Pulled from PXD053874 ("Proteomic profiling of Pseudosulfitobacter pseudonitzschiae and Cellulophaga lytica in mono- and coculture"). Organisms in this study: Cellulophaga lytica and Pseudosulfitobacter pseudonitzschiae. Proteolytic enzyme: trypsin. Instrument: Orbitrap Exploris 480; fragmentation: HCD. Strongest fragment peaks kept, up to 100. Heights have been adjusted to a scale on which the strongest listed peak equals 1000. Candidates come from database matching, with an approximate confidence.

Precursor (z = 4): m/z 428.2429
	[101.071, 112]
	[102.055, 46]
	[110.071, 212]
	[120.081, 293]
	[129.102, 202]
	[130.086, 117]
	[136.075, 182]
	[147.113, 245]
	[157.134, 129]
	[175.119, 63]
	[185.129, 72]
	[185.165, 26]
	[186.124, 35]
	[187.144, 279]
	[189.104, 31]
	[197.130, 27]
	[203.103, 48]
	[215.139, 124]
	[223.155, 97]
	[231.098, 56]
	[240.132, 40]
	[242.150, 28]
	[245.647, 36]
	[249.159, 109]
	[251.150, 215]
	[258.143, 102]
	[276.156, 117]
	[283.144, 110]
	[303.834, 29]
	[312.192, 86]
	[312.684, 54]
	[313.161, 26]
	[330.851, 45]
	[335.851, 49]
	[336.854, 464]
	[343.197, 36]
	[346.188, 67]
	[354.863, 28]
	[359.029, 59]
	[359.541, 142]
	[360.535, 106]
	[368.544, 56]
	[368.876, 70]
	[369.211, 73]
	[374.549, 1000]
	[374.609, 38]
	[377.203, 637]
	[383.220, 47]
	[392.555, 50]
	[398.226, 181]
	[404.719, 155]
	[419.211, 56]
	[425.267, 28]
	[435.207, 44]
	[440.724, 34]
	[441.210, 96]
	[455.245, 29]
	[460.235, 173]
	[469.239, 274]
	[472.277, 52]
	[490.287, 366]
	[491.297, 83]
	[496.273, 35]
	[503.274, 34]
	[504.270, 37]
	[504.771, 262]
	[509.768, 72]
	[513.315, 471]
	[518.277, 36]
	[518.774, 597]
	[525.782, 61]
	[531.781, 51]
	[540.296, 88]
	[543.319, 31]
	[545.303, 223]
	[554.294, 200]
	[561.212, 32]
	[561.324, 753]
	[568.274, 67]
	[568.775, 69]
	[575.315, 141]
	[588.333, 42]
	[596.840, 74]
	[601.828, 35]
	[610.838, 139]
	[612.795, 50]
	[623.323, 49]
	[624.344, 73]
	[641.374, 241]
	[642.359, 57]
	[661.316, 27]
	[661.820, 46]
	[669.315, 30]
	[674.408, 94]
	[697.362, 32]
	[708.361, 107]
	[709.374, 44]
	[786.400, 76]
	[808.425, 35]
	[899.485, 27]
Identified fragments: 147.113 is y1+ | 276.156 is y2+ | 377.203 is y3+ | 189.104 is y3++ | 490.287 is y4+ | 245.647 is y4++ | 561.324 is y5+ | 674.408 is y6+ | 601.828 is y11++ | 251.150 is b2+ | 808.425 is b7+ | 404.719 is b7++ | 469.239 is b8++ | 313.161 is b8+++ | 518.774 is b9++ | 346.188 is b9+++ | 575.315 is b10++ | 610.838 is b11++ | 129.102 is y1-H2O+ | 130.086 is y1-NH3+ | 258.143 is y2-H2O+ | 472.277 is y4-H2O+ | 543.319 is y5-H2O+ | 460.235 is b8-H2O++ | 509.768 is b9-H2O++ | 223.155 is a2+ | 102.055 is imm E | 110.071 is imm H
Best match: HLKEDGKEVIAITEK (0.99)
Molecular formula: C75H128N20O25; Calculated mass: 1708.9359 Da; Mass error: +3.8 ppm; Matched intensity: 41%; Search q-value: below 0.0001; Protein match: Amidinotransferase (Celly_2178, F0RF24); Position in protein: 222-236; Taxon: Cellulophaga lytica; Order not fixed by the main ion series: H1-L2, K3-E4, D5-K7